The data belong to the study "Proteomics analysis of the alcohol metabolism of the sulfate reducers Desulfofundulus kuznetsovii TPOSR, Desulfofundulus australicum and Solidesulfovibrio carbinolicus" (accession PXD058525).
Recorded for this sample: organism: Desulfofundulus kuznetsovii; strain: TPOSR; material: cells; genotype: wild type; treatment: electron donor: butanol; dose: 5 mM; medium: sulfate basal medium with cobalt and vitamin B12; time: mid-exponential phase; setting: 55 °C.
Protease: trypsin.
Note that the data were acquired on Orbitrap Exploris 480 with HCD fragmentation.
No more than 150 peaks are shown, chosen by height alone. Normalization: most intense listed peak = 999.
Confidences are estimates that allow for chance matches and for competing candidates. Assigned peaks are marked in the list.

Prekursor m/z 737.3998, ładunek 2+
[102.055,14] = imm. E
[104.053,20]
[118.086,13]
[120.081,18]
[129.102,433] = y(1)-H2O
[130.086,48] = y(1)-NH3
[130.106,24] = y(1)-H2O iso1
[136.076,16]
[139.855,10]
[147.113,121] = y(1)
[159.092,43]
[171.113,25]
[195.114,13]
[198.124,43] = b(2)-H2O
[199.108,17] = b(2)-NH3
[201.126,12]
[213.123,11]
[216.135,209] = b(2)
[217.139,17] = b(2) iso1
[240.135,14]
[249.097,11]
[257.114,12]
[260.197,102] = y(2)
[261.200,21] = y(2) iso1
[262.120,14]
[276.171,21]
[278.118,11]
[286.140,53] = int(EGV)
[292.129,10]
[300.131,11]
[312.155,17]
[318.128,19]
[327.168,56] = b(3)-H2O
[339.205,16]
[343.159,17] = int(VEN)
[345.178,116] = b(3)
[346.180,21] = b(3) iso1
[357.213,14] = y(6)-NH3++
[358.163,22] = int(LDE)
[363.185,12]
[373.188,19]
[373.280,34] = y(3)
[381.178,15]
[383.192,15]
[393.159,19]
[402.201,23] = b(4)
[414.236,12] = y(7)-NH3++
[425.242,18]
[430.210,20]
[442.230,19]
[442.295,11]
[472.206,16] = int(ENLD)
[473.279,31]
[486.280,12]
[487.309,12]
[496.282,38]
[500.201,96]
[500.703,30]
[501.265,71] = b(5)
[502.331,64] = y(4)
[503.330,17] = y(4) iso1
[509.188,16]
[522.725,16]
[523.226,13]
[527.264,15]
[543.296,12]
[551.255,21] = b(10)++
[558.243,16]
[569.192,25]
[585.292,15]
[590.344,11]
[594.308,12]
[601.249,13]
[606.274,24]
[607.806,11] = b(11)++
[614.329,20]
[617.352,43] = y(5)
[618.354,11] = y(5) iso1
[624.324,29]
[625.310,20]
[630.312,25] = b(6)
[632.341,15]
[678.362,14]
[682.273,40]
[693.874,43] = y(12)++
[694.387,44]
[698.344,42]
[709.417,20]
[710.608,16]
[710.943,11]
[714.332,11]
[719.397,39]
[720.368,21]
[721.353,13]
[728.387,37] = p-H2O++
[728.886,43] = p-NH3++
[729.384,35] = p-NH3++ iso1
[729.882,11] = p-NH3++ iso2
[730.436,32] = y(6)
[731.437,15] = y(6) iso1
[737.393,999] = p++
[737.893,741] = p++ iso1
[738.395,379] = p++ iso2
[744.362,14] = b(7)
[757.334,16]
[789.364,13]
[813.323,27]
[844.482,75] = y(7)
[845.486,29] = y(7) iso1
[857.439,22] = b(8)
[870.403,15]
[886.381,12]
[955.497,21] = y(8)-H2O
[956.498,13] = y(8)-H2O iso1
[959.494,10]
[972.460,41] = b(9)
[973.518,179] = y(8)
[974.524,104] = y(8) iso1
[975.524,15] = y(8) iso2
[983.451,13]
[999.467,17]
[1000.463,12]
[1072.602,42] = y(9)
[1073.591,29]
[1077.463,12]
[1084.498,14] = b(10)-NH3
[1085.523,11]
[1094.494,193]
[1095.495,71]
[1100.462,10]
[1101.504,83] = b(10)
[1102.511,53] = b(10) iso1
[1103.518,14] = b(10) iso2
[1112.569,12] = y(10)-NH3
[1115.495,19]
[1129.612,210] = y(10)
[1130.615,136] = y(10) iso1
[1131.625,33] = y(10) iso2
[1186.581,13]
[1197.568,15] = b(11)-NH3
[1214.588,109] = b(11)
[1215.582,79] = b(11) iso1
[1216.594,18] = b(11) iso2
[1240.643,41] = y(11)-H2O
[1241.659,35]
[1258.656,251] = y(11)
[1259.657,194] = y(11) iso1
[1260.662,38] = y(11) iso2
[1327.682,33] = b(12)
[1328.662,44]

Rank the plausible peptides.
SKEGVENLDEIIK - high, 90%

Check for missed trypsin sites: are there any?
Missed cleavages: 1; C-terminal to K2.

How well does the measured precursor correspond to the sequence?
The theoretical value, m/z 737.3934, yields a relative error of +8.7 ppm.

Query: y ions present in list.
y1, y2, y3, y4, y5, y6, y7, y8, y9, y10, y11 and y12.